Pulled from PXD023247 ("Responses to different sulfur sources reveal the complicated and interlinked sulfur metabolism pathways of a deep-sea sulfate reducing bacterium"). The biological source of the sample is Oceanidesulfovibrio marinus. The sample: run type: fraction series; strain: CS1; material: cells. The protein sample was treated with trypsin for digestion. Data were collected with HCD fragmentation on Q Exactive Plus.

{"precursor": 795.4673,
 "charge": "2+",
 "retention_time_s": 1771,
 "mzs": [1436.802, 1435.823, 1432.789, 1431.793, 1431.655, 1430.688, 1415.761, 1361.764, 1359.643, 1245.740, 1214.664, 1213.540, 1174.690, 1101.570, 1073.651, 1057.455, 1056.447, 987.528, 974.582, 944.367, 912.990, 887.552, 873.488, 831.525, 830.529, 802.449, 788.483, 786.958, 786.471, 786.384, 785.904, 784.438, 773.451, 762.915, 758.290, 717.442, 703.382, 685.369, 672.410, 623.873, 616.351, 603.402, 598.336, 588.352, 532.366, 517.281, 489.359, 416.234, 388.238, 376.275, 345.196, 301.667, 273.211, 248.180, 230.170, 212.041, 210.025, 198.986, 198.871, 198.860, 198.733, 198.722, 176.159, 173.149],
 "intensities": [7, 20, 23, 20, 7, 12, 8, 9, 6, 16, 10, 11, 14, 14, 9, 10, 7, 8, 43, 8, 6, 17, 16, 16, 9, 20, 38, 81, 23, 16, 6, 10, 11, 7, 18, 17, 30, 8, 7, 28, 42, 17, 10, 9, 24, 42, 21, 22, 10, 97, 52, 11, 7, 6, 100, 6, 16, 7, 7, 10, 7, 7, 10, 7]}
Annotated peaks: 376.275 (y1 +K[+229.1629]); 489.359 (y2 +L); 603.402 (y3 +N); 717.442 (y4 +N); 788.483 (y5 +A); 887.552 (y6 +V); 974.582 (y7 +S); 1073.651 (y8 +V); 1174.690 (y9 +T); 1245.740 (y10 +A); 345.196 (b1 +[+229.1629]-D); 416.234 (b2 +A); 517.281 (b3 +T); 616.351 (b4 +V); 703.382 (b5 +S); 802.449 (b6 +V); 873.488 (b7 +A); 987.528 (b8 +N); 1101.570 (b9 +N); 1214.664 (b10 +L); 598.336 (b4-H2O); 685.369 (b5-H2O); 784.438 (b6-H2O); 388.238 (a2); 588.352 (a4); 786.958 (p-NH3²⁺); 230.170 (cleaved tag)
Putative peptide: [+229.1629]-DATVSVANNLK[+229.1629], probability 0.99
Calculated monoisotopic mass: 1588.9190 Da | Explained intensity: 65% | Cleavages seen: 10 of 10 | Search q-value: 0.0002 | Organism: Oceanidesulfovibrio marinus | Precursor neutral mass: 1588.920 Da | Residues whose order the peaks leave open: none